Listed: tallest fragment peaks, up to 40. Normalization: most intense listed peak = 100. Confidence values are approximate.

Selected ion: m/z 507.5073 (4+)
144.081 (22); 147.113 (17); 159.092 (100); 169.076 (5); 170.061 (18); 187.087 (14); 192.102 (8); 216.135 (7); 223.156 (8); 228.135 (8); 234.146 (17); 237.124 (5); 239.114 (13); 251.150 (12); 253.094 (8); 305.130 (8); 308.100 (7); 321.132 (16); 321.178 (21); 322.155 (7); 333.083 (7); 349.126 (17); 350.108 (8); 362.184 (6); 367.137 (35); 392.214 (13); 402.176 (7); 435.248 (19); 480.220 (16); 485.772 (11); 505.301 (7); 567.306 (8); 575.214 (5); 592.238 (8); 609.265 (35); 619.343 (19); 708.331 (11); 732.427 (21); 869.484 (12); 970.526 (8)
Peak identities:
147.113,y1 +K
234.146,y2 +S
321.178,y3 +S
392.214,y4 +A
505.301,y5 +L
619.343,y6 +N
732.427,y7 +L
869.484,y8 +H
435.248,y8++
970.526,y9 +T
485.772,y9++
567.306,y10++ +Y
367.137,b3 +NDH
480.220,b4 +I
609.265,b5 +E
708.331,b6 +V
216.135,y2-H2O
349.126,b3-H2O
350.108,b3-NH3
592.238,b5-NH3
223.156,int(HI-CO)
228.135,int(LN)
239.114,int(TH)
251.150,int(HI)
253.094,int(DH)
402.176,int(YTH)
159.092,imm. W
Rank 1: NDHIEVWYTHLNLASSK (prob. 99%)
Formula: C91H135N25O28 | Cleavages seen: 14 of 16 | Organism: Nitrospira moscoviensis | Measured neutral mass: 2026.000 Da | Order not fixed by the main ion series: N1-H3

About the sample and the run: Species sampled: Nitrospira moscoviensis. Deep discovery proteomics of the nitrite-oxidizing bacterium Nitrospira moscoviensis grown on nitrite in a membrane bioreactor, to confirm expression of a genome-scale metabolic model. A soluble/whole-cell protein digest was split into 8 high pH reversed-phase fractions, and a membrane protein fraction was digested with five protease schemes; each was injected in duplicate. Conditions of this sample: strain: M-1; genome: NZ_CP011801.1; material: cells; medium: NOB mineral salts medium with nitrite; setting: membrane bioreactor, steady state; extract: membrane protein fraction (DDM solubilised). Enzyme used for proteolysis: trypsin. Instrument | Q Exactive.